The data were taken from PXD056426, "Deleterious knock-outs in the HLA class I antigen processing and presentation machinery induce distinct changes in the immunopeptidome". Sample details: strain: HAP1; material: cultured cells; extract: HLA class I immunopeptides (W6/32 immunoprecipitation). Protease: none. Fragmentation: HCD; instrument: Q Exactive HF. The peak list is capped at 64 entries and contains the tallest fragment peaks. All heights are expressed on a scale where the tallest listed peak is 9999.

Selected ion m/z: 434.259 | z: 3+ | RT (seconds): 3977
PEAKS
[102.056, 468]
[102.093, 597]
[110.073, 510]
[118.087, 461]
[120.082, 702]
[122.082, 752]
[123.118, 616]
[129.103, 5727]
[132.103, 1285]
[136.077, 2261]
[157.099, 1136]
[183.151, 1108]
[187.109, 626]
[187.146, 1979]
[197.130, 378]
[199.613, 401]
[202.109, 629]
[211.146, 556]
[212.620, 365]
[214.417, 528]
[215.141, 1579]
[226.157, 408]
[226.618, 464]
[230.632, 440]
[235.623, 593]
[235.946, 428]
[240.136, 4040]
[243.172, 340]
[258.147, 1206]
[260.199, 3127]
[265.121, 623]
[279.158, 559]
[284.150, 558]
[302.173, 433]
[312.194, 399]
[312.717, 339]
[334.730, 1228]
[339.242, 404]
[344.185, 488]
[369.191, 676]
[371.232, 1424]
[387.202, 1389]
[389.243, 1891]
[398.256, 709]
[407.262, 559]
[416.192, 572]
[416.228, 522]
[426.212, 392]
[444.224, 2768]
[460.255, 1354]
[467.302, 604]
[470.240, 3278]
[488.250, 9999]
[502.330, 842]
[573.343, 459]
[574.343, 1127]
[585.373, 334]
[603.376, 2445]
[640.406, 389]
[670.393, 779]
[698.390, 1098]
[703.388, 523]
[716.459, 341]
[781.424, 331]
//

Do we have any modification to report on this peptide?
No, nothing to report.

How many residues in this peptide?
It contains 11 residues.

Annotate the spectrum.
132.103 → y1 +L
260.199 → y2 +K
389.243 → y3 +E
502.330 → y4 +I
603.376 → y5 +T
716.459 → y6 +L
407.262 → y7++ +P
387.202 → b3 +RET
488.250 → b4 +T
698.390 → b6 +PL
243.172 → y2-NH3
371.232 → y3-H2O
398.256 → y7-H2O++
369.191 → b3-H2O
470.240 → b4-H2O
235.623 → b4-H2O++
284.150 → b5-H2O++
781.424 → b7-H2O
460.255 → a4
670.393 → a6
183.151 → int(PL-CO)
187.146 → int(LT-CO)
197.130 → int(LT-H2O)
211.146 → int(PL)
215.141 → int(LT)
240.136 → int(EK-H2O)
258.147 → int(EK)
312.194 → int(TPL)
344.185 → int(TIE)
102.056 → imm(E)

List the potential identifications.
RETTPLTIEKL
Match confidence: near certain, 99%

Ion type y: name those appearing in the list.
y1, y2, y3, y4, y5, y6 and y7.

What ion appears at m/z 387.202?
m/z 387.202 is assigned as b3, that is, the first 3 residues (RET), charge 1+.

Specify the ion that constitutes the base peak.
Identity of m/z 488.250: b4 - the first 4 residues (RETT), charge 1+.